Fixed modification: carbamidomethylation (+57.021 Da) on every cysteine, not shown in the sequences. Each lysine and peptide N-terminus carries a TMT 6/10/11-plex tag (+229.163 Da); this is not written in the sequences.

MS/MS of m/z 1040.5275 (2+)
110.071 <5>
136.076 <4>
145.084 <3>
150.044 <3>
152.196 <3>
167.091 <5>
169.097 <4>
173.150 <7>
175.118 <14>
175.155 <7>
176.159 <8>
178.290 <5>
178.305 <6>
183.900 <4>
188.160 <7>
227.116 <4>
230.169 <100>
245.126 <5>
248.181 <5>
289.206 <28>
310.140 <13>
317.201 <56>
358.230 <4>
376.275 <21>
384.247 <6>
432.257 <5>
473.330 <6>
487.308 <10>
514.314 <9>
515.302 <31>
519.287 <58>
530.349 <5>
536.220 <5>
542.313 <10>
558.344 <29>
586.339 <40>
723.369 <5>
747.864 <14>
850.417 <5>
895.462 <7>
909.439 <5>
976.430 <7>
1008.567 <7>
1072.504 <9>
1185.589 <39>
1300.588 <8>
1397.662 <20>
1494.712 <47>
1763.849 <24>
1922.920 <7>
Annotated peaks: 175.118 y1, 432.257 y4, 519.287 y5, 909.439 y8, 1072.504 y9, 1185.589 y10, 1397.662 y12, 1494.712 y13, 747.864 y13^2, 1763.849 y16, 317.201 b1, 515.302 b3, 586.339 b4, 895.462 b7, 1008.567 b8, 245.126 y2-NH3, 289.206 a1, 487.308 a3, 558.344 a4, 169.097 internal AP, 310.140 internal PPD, 136.076 imm(Y), 230.169 intact tag
Peptide call: SPTAPPDLYFQDSGLSR (secure)
Molecular formula: C90[13C]4H143N22[15N]O30
Theoretical neutral mass: 2079.0476 Da
Error: -3.4 ppm
Intensity explained: 77%
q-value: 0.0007

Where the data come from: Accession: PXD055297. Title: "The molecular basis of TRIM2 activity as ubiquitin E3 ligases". Organisms in this study: Homo sapiens and Mus musculus. Lysis, reduction/alkylation, SP3 trypsin digestion, TMT isobaric labelling, pooling, offline high pH reversed-phase fractionation; nanoLC C18 with DDA on Orbitrap Fusion Lumos, positive mode. Recorded for this sample: method: TMT isobaric labelling, high pH reversed-phase fractionation, nanoLC-MS/MS DDA; fraction: fraction 10. Proteolysis was carried out with trypsin. Precursors were fragmented using HCD.